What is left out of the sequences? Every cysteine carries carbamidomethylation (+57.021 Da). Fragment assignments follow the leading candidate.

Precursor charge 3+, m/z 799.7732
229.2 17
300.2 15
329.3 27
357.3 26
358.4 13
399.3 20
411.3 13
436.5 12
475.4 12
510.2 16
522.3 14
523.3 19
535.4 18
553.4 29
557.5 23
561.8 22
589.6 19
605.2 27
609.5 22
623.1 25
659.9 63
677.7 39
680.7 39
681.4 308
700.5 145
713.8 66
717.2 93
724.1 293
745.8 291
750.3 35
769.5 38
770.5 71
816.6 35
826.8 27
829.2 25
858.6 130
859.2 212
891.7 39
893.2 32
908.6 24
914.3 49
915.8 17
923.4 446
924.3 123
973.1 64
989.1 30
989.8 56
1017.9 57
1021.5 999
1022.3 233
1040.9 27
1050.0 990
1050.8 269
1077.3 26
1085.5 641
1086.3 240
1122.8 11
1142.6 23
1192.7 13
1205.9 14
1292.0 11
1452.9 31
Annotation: 816.6 = y7; 659.9 = y11(2+); 717.2 = y12(2+); 745.8 = y13(2+); 859.2 = y15(2+); 923.4 = y16(2+); 973.1 = y17(2+); 1021.5 = y18(2+); 1050.0 = y19(2+); 700.5 = y19(3+); 1085.5 = y20(2+); 724.1 = y20(3+); 681.4 = b7; 1192.7 = b12
Top hit: NLAGPVEIIGN[Deamidated]IM[Oxidation]EISNLLNKK, 80%; N[Deamidated]LAGPVEIIGNIM[Oxidation]EISNLLNKK, 10%
Protein: SH3 and PX domain-containing protein 2A (SH3PXD2A, Q5TCZ1)
Taxon: Homo sapiens

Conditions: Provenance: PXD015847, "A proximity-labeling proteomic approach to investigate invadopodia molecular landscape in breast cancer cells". organism=Homo sapiens. Recorded for this sample: strain: MDA-MB-231; material: cells; extract: avidin pulldown of biotinylated proteins. Proteins were proteolysed with trypsin. Instrument of acquisition: LTQ Orbitrap Velos. Expect fragment mass errors of up to 0.5 m/z.